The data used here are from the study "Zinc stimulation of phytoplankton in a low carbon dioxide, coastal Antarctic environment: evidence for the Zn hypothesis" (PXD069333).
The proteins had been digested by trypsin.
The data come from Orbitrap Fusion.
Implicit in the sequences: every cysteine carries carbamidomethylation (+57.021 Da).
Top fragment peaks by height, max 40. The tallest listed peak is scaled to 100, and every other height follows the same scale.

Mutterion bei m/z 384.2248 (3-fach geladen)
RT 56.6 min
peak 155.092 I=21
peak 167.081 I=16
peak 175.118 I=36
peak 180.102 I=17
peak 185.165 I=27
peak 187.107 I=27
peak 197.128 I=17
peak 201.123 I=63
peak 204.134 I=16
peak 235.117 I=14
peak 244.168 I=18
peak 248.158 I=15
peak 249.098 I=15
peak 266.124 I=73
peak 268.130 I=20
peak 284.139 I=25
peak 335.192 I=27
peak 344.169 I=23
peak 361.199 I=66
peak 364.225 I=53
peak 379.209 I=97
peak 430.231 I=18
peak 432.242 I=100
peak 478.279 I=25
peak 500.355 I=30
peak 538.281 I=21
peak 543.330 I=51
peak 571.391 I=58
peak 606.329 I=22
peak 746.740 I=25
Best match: HQIVQIPSTK
Estimated confidence: near certain, 99%
Molecular formula: C51H87N15O15; Precursor error: +1.7 ppm; Matched intensity: 42%; Backbone bonds with an ion: 7 of 9; Neutral mass: 1149.653 Da; Residues whose order the peaks leave open: H1-Q2, T9-K10
Peak identities: 248.158 -> y(2) | 249.098 -> b(2)-NH3 | 266.124 -> b(2) | 335.192 -> y(3) | 361.199 -> b(3)-H2O | 379.209 -> b(3) | 432.242 -> y(4) | 478.279 -> b(4) | 606.329 -> b(5)